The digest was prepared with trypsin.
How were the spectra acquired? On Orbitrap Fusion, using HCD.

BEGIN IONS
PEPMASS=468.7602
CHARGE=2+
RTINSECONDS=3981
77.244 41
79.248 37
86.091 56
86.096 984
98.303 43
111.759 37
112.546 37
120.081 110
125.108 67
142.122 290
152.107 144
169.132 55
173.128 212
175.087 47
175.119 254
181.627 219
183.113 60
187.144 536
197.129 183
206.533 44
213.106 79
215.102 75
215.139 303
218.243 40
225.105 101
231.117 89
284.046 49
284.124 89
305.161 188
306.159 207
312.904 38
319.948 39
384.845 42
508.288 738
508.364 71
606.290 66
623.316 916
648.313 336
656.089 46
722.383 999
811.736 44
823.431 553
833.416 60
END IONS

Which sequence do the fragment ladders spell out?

Neutral mass 935.506 Da (precursor m/z 468.7602, 2+).

y ladder from the C-terminus, baseline water + proton = 19.018:
y1 175.119: +156.101 = R
y? 508.288: +333.169 = residues left unassigned
y? 623.316: +115.028 = D
y? 722.383: +99.067 = V
y? 823.431: +101.048 = T
The gap from the last y ion to the whole peptide (MH+) is 113.08, which corresponds to L/I

From these steps alone: LTVD[gap 333.169]R. L is written for L/I.

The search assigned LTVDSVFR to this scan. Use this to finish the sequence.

Gap 333.169 -> SVF (333.169)
The peptide's calculated mass is 935.508 Da.

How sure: firm
Fragment annotation: 86.096 -> imm. L/I, 120.081 -> imm. F, 175.119 -> y1, 187.144 -> a2, 197.129 -> b2-H2O, 215.102 -> VD internal, 215.139 -> b2, 305.161 -> y2-NH3, 508.288 -> y4, 606.290 -> y5-NH3, 623.316 -> y5, 722.383 -> y6, 823.431 -> y7